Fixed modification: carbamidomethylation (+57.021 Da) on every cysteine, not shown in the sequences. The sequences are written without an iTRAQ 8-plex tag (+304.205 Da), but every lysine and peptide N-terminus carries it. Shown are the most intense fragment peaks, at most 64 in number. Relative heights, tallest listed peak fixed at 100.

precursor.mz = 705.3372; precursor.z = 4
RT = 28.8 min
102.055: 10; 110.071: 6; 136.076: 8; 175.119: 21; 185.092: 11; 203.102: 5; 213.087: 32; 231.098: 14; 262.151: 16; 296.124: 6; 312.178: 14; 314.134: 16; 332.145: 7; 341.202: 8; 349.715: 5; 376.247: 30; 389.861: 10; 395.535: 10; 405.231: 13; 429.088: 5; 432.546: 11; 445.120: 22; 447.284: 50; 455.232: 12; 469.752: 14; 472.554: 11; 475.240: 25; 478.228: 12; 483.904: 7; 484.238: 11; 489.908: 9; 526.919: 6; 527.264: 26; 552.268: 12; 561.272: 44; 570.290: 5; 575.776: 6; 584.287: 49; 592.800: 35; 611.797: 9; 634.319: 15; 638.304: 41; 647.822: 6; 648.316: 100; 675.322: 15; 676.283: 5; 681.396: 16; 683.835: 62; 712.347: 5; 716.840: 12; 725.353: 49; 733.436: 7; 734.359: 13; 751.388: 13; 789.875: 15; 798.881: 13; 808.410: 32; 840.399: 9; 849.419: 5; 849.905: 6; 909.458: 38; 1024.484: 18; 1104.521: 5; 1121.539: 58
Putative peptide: AAPHQEDNQATETPDTGLYYHR
Conf.: secure, 99%
PTMs: only the fixed ones | Error: -2.3 ppm | Explained intensity: 80% | Bond coverage: 20 of 21 | Precursor neutral mass: 2817.320 Da
Marked peaks:
648.32 → b9++
683.84 → b10++
1121.54 → y9
447.28 → b2
584.29 → b8++
725.35 → b11-H2O++
561.27 → y9++
638.30 → y4
909.46 → y7
213.09 → internal PD
808.41 → y6
376.25 → b1
527.26 → b7++
475.24 → y3
175.12 → y1
1024.48 → y8
314.13 → internal TPD
681.40 → b4
675.32 → b10-NH3++
789.88 → b12-H2O++
231.10 → internal TE
469.75 → b6++
312.18 → y2
734.36 → b11++
798.88 → b12++
405.23 → b5++
751.39 → y5
455.23 → y7++
552.27 → y9-H2O++
185.09 → internal PD-CO
484.24 → internal PDTGL
102.06 → E immonium
611.80 → y10++
840.40 → b13-H2O++
136.08 → Y immonium
341.20 → b4++
332.15 → internal TET
296.12 → internal TPD-H2O
575.78 → b8-NH3++
110.07 → H immonium
203.10 → internal TE-CO

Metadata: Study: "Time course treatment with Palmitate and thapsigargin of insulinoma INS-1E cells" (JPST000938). Source species: Rattus rattus. Conditions of this sample: material: INS-1E insulinoma cells; strain: INS-1E. The protease here was trypsin. Fragmentation: HCD; instrument: LTQ Orbitrap Velos.